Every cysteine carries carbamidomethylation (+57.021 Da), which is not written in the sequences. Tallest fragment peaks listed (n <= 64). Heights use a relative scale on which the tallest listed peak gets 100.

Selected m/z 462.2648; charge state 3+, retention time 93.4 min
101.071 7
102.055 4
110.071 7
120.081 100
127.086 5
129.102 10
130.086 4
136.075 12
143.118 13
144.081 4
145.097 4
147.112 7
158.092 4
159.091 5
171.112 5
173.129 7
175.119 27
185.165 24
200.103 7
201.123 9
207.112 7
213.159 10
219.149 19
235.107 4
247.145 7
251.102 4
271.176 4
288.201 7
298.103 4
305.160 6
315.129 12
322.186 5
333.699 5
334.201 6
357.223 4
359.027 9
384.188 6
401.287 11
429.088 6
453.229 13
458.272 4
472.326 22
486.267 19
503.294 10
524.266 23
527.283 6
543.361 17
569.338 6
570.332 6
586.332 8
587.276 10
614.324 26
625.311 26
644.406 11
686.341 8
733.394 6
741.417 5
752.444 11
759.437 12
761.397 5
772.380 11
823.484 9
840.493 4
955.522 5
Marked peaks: [(101.071, "imm(Q)"), (158.092, "y1-NH3"), (175.119, "y1"), (185.165, "a2"), (213.159, "b2"), (271.176, "y2-NH3"), (288.201, "y2"), (315.129, "int AQD"), (401.287, "y3"), (472.326, "y4"), (527.283, "b5"), (543.361, "y5"), (644.406, "y6"), (759.437, "y7"), (840.493, "y8-H2O"), (955.522, "y9-H2O")]
Top candidate: VIAQDVDTAALLR
Confidence in the match: 99%
Other candidates: nothing close
PTMs: none
Error: +0.3 ppm
Backbone bonds with an ion: 9 of 12
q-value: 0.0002
Species: Mus musculus
Order not shown by the fragments: V1-I2, A3-D5

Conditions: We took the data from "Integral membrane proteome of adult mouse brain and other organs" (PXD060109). Organism(s): Mus musculus. The digest was prepared with trypsin.